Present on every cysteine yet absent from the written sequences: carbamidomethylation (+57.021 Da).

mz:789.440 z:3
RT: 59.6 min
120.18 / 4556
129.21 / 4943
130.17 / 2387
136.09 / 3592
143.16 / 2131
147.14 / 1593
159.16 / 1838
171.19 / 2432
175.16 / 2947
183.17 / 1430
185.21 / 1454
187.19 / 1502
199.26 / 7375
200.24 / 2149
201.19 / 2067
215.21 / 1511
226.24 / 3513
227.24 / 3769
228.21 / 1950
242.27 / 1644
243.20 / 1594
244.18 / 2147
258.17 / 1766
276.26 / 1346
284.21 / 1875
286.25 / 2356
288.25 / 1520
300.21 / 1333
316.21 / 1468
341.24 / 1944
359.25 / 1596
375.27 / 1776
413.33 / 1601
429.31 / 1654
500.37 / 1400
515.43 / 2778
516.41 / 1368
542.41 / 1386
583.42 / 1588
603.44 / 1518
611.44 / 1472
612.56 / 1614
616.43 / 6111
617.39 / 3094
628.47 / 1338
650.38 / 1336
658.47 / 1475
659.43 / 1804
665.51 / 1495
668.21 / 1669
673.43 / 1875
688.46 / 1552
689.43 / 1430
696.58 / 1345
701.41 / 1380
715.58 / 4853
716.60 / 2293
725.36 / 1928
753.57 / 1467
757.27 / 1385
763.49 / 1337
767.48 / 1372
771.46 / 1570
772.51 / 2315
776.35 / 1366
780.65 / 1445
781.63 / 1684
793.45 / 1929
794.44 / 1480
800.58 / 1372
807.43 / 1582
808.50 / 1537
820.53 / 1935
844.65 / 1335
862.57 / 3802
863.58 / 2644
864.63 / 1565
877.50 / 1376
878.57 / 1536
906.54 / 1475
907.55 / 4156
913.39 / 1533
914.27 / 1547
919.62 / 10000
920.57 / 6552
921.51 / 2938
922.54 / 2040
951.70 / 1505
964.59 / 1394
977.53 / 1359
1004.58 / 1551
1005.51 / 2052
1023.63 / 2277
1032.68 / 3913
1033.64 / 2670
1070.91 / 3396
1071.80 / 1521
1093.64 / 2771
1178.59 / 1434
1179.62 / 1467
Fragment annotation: y1 +R 175.16; y3 +IA 359.25; y5 +GV 515.43; y6 +T 616.43; y7 +V 715.58; y8 +F 862.57; y9 +G 919.62; y10 +L 1032.68; y16^2 800.58; y19^2 +EPK 977.53; y21^2 +GE 1070.91; b2 +LL 227.24; b3 +G 284.21; b4 +E 413.33; b5 +E 542.41; b7 +PK 767.48; b20^2 1004.58; y3-H2O 341.24; a2 199.26; a6 611.44; F immonium 120.18; y6 13C 617.39; y7 13C 716.60; y8 13C 863.58; y9 13C 920.57; y10 13C 1033.64
Peptide call: LLGEEPKPSPGTQLGFVTGVIAR - 0.99
Modifications: none
Elemental formula: C107H176N28O32
Monoisotopic mass: 2365.3005 Da
Explained intensity: 39%
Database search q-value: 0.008
Protein match: V-type proton ATPase subunit a (A0A913XJT6)
Precursor neutral mass: 2365.298 Da

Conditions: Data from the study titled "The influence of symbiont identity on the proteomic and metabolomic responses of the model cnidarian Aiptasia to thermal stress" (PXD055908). The sample is from Exaiptasia diaphana. The study asks how the identity of the dinoflagellate symbiont (native Breviolum minutum versus non-native Symbiodinium microadriaticum or Durusdinium trenchii) shapes the host proteome and metabolome response of the anemone Aiptasia to heat stress. Inoculated anemones were kept at control temperature or ramped to 32 °C, with 5 replicate jars per symbiont and temperature, and the host fraction was analysed. Conditions of this sample: material: host tissue fraction (symbionts removed). Protein cleavage by trypsin. Fragmentation: HCD; instrument: Orbitrap Fusion Lumos. Fragment m/z values are accurate only to about 0.5.